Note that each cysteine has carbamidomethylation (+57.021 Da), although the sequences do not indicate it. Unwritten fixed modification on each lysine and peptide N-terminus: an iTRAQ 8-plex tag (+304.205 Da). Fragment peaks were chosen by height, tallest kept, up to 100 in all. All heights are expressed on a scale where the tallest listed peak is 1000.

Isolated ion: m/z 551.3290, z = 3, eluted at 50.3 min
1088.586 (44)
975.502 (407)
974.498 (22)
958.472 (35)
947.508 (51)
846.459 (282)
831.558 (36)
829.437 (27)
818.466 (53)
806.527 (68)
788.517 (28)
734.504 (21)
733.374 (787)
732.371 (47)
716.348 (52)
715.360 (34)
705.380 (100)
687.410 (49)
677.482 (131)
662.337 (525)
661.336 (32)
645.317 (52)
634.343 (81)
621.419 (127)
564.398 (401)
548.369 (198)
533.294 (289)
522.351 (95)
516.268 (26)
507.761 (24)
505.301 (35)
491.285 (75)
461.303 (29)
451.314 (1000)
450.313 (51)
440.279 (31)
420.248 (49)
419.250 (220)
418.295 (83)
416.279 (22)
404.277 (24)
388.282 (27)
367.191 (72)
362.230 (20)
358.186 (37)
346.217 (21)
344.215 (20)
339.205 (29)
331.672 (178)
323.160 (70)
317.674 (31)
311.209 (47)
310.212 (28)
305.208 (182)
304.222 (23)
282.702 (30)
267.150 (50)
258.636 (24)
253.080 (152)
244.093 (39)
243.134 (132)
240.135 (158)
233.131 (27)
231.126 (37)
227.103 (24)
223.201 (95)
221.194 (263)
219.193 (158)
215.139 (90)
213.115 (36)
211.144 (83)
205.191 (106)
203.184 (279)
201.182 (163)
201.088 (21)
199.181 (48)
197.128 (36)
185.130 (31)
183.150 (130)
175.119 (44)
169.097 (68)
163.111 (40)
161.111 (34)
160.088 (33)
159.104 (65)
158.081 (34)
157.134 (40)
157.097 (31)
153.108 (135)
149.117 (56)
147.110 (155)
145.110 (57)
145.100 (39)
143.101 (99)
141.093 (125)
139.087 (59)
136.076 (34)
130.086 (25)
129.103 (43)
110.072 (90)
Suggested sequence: NNEALELLK (0.99)
Mass error: -6.9 ppm
Matched intensity: 50%
Backbone bonds with an ion: 8 of 8
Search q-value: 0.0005
Residues whose order the peaks leave open: none
Ion assignments:
- internal LE-CO, 215.139
- internal LE, 243.134
- internal NE, 244.093
- y2(2+), 282.702
- b1, 419.250
- y1, 451.314
- a2, 505.301
- b2-NH3, 516.268
- b2, 533.294
- y2, 564.398
- a3, 634.343
- b3-NH3, 645.317
- b3, 662.337
- y3, 677.482
- a4, 705.380
- b4-H2O, 715.360
- b4-NH3, 716.348
- b4, 733.374
- y4-H2O, 788.517
- y4, 806.527
- a5, 818.466
- b5-NH3, 829.437
- b5, 846.459
- a6, 947.508
- b6-NH3, 958.472
- b6, 975.502
- b7, 1088.586

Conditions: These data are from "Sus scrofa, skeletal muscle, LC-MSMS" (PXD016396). Source species: Sus scrofa domesticus. Sample conditions: run type: fraction series; strain: Duroc x Landrace x Large White crossbred; material: longissimus dorsi skeletal muscle; multiplexed diets: control (1.31% lysine), lysine deficiency (0.83% lysine), lysine rescue, pooled reference; fraction: 10. The protein sample was treated with trypsin for digestion. The mass spectrometer used was Orbitrap Fusion, with HCD as the fragmentation method.